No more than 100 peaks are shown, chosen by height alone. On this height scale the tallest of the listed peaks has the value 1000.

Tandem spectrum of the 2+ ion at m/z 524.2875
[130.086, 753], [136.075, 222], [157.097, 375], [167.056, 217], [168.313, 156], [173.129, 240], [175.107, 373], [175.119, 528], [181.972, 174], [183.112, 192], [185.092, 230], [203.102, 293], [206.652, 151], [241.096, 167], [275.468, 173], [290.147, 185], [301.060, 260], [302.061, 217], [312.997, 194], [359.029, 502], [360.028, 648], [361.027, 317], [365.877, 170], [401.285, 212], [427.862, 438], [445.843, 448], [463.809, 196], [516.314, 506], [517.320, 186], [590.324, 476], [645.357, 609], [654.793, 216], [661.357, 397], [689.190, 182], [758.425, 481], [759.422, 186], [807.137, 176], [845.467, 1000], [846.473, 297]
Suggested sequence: TTSLEDLLR
Assignment confidence: 98%
Close rivals: none close
Modified residues: none
Chemical formula: C44H78N12O17
Cleavages seen: 5 of 8
From protein: CMGC/GSK protein kinase (PTSG_07485, F2UIV3)
Location: 303-311
Neutral mass: 1046.560 Da
What each peak is: y7+ = 845.467, y5+ = 645.357, y1+ = 175.119, y4+ = 516.314, a2+ = 175.107, y7+ isotope = 846.473, b2+ = 203.102, b2-H2O+ = 185.092, y3+ = 401.285, y4+ isotope = 517.320

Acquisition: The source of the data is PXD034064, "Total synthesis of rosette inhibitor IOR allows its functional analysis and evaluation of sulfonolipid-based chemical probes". Protease: trypsin.